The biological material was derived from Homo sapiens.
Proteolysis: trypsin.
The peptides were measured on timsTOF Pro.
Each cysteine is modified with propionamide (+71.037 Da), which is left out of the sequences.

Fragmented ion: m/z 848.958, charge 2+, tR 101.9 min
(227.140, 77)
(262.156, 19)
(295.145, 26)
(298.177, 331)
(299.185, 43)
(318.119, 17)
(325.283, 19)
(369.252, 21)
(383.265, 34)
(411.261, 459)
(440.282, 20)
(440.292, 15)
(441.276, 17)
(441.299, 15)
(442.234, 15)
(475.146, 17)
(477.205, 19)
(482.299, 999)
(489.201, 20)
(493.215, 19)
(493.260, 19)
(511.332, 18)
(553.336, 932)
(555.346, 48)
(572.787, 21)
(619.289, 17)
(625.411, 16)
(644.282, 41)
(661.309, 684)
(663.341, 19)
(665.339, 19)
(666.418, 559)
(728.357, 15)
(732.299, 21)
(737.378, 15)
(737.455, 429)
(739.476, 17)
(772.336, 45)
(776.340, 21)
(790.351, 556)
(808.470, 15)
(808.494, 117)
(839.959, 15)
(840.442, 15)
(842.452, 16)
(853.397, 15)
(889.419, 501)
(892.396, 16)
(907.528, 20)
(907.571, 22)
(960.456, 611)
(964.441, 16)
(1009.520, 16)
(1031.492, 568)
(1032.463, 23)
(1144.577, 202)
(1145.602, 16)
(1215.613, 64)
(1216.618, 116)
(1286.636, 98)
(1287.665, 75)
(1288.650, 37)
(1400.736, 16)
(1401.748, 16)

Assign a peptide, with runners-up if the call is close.
* [Acetyl]-ALALAALAAVEPACGSR, almost certain, 99%

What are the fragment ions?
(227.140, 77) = b2
(262.156, 19) = ?
(295.145, 26) = ?
(298.177, 331) = b3
(299.185, 43) = ?
(318.119, 17) = ?
(325.283, 19) = ?
(369.252, 21) = int. LALA
(383.265, 34) = a4
(411.261, 459) = b4
(440.282, 20) = ?
(440.292, 15) = ?
(441.276, 17) = ?
(441.299, 15) = ?
(442.234, 15) = ?
(475.146, 17) = ?
(477.205, 19) = ?
(482.299, 999) = b5
(489.201, 20) = ?
(493.215, 19) = y4
(493.260, 19) = ?
(511.332, 18) = ?
(553.336, 932) = b6
(555.346, 48) = ?
(572.787, 21) = y11 2+
(619.289, 17) = ?
(625.411, 16) = ?
(644.282, 41) = y6-NH3
(661.309, 684) = y6
(663.341, 19) = ?
(665.339, 19) = ?
(666.418, 559) = b7
(728.357, 15) = ?
(732.299, 21) = ?
(737.378, 15) = ?
(737.455, 429) = b8
(739.476, 17) = ?
(772.336, 45) = y7-H2O
(776.340, 21) = ?
(790.351, 556) = y7
(808.470, 15) = ?
(808.494, 117) = b9
(839.959, 15) = precursor-H2O 2+
(840.442, 15) = precursor-NH3 2+
(842.452, 16) = ?
(853.397, 15) = ?
(889.419, 501) = y8
(892.396, 16) = ?
(907.528, 20) = ?
(907.571, 22) = b10
(960.456, 611) = y9
(964.441, 16) = ?
(1009.520, 16) = ?
(1031.492, 568) = y10
(1032.463, 23) = ?
(1144.577, 202) = y11
(1145.602, 16) = ?
(1215.613, 64) = y12
(1216.618, 116) = ?
(1286.636, 98) = y13
(1287.665, 75) = ?
(1288.650, 37) = ?
(1400.736, 16) = ?
(1401.748, 16) = ?